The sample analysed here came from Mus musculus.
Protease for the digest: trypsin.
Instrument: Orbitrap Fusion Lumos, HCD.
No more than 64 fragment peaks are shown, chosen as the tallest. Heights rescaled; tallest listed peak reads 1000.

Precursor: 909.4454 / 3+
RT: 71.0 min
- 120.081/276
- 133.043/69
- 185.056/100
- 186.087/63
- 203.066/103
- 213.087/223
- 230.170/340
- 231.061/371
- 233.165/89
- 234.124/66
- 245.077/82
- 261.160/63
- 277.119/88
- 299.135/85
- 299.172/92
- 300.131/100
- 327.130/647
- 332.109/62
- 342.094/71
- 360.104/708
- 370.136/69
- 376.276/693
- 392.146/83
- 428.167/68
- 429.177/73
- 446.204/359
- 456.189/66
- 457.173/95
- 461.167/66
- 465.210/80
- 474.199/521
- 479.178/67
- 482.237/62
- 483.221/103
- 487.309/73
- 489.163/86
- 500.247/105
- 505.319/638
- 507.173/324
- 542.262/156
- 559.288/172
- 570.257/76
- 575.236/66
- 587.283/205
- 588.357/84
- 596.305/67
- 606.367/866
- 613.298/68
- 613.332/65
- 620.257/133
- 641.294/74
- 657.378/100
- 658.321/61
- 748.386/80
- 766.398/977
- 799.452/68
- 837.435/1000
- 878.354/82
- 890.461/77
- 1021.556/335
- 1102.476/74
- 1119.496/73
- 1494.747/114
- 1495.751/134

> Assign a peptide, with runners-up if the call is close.
DDEFLSNGQLLPDNFIAAC(cam)TEK(tmt)
Estimated confidence: 0.99

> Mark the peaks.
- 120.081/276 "imm F"
- 133.043/69 "imm C(cam)"
- 185.056/100 "unknown"
- 186.087/63 "int. GQ"
- 203.066/103 "a2"
- 213.087/223 "int. PD"
- 230.170/340 "intact tag"
- 231.061/371 "b2"
- 233.165/89 "int. FL-28"
- 234.124/66 "unknown"
- 245.077/82 "int. DE"
- 261.160/63 "int. FL"
- 277.119/88 "int. EF"
- 299.135/85 "unknown"
- 299.172/92 "int. GQL"
- 300.131/100 "int. NGQ"
- 327.130/647 "int. PDN"
- 332.109/62 "a3"
- 342.094/71 "b3-18"
- 360.104/708 "b3"
- 370.136/69 "unknown"
- 376.276/693 "y1"
- 392.146/83 "int. DEF"
- 428.167/68 "unknown"
- 429.177/73 "unknown"
- 446.204/359 "unknown"
- 456.189/66 "unknown"
- 457.173/95 "unknown"
- 461.167/66 "unknown"
- 465.210/80 "unknown"
- 474.199/521 "int. PDNF"
- 479.178/67 "a4"
- 482.237/62 "unknown"
- 483.221/103 "unknown"
- 487.309/73 "y2-18"
- 489.163/86 "b4-18"
- 500.247/105 "unknown"
- 505.319/638 "y2"
- 507.173/324 "b4"
- 542.262/156 "unknown"
- 559.288/172 "unknown"
- 570.257/76 "unknown"
- 575.236/66 "unknown"
- 587.283/205 "int. PDNFI"
- 588.357/84 "y3-18"
- 596.305/67 "unknown"
- 606.367/866 "y3"
- 613.298/68 "unknown"
- 613.332/65 "unknown"
- 620.257/133 "b5"
- 641.294/74 "unknown"
- 657.378/100 "unknown"
- 658.321/61 "int. PDNFIA"
- 748.386/80 "y4-18"
- 766.398/977 "y4"
- 799.452/68 "unknown"
- 837.435/1000 "y5"
- 878.354/82 "b8"
- 890.461/77 "y6-18"
- 1021.556/335 "y7"
- 1102.476/74 "b10-17"
- 1119.496/73 "b10"
- 1494.747/114 "y11"
- 1495.751/134 "y11 isotope"

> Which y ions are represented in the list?
y1, y2, y3, y4, y5, y7 and y11.